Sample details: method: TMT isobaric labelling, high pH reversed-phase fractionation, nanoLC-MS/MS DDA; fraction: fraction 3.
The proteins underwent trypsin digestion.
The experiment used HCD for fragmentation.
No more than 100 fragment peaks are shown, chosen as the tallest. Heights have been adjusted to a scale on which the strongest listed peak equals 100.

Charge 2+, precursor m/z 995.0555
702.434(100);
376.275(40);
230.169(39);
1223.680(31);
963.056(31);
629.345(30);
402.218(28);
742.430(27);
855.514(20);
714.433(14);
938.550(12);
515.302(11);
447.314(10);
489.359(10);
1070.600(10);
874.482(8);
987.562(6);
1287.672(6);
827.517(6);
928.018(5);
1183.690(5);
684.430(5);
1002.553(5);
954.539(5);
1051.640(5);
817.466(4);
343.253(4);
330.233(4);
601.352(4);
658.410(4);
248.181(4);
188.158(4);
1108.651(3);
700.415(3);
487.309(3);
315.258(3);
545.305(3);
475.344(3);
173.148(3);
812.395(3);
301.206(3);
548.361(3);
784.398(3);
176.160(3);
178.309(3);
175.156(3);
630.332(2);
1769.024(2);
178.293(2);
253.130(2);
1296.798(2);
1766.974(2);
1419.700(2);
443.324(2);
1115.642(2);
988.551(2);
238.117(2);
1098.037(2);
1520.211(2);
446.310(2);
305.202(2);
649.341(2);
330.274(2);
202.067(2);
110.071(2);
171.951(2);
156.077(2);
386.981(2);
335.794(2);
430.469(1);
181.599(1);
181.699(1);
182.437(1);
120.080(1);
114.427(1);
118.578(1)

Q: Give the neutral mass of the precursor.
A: 1988.096 Da, i.e. (m/z − 1.00728) × 2.

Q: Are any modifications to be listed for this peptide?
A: Yes, the peptide carries a TMT 6/10/11-plex tag on the N-terminus, oxidation on M7 and a TMT 6/10/11-plex tag on K15.

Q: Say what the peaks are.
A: 702.434 [y5] | 376.275 [y1] | 230.169 [cleaved tag] | 1223.680 [b10-CH4SO] | 963.056 [prec-CH4SO++] | 629.345 [b4] | 402.218 [b2] | 742.430 [b5] | 855.514 [b6] | 714.433 [a5] | 938.550 [b7-CH4SO] | 515.302 [b3] | 447.314 [y2] | 1070.600 [y9-CH4SO] | 874.482 [y7] | 987.562 [y8] | 1287.672 [b10] | 827.517 [a6] | 1183.690 [y10-CH4SO] | 684.430 [y5-H2O] | 1002.553 [b7] | 1051.640 [b8-CH4SO] | 817.466 [y6] | 601.352 [a4] | 1108.651 [b9-CH4SO] | 487.309 [a3] | 548.361 [y3] | 1115.642 [b8]

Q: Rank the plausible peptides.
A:
#1 (tmt)-GDINLLM(ox)LGDPGTAK(tmt) (confident)